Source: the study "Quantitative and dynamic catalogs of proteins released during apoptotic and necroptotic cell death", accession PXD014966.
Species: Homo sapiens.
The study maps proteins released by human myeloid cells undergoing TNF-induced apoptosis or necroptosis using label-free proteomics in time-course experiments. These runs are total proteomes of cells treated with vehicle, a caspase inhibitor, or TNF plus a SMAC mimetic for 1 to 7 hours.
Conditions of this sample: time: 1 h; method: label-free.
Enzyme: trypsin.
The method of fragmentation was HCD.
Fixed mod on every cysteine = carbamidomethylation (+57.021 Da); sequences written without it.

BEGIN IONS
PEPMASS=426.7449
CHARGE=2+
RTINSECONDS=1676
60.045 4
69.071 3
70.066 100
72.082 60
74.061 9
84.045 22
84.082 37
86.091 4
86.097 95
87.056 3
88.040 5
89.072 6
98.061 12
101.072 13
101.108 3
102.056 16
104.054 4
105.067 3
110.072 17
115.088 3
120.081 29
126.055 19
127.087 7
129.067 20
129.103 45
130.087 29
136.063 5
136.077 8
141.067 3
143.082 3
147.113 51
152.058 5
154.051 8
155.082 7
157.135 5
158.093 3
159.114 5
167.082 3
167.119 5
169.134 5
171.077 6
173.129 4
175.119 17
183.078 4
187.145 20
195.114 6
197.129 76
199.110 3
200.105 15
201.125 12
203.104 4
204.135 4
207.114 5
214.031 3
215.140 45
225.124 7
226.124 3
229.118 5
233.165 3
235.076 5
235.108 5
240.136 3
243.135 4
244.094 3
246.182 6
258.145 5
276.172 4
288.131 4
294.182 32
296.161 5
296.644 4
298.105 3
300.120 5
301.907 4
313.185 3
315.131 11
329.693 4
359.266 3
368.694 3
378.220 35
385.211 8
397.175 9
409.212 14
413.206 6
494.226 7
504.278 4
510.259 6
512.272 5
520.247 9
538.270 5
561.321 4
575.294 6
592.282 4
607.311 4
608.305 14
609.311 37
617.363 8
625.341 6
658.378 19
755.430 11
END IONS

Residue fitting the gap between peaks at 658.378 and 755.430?
Spacing 97.052 -> proline (P), residue mass 97.053.

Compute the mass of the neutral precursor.
851.475 Da, from (m/z − 1.00728) × 2.

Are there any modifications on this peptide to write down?
Negative.

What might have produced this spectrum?
PPPSDIVK - 0.99

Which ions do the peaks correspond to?
imm(S) 60.045 | imm(P) 70.066 | imm(V) 72.082 | imm(K-NH3) 84.082 | imm(L/I) 86.097 | imm(D) 88.040 | imm(K) 101.108 | y1-H2O 129.103 | y1-NH3 130.087 | y1 147.113 | a2 167.119 | b2 195.114 | y2 246.182 | int. PSD 300.120 | y6 2+ 329.693 | y3 359.266 | y7 2+ 378.220 | int. PPSD 397.175 | int. PSDI 413.206 | b5 494.226 | int. PPSDI 510.259 | int. PSDIV 512.272 | y5 561.321 | b6 607.311 | y6 658.378 | y7 755.430

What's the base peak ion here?
m/z 70.066 is due to imm(P), that is, the immonium ion of proline.

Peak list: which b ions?
b2, b5 and b6.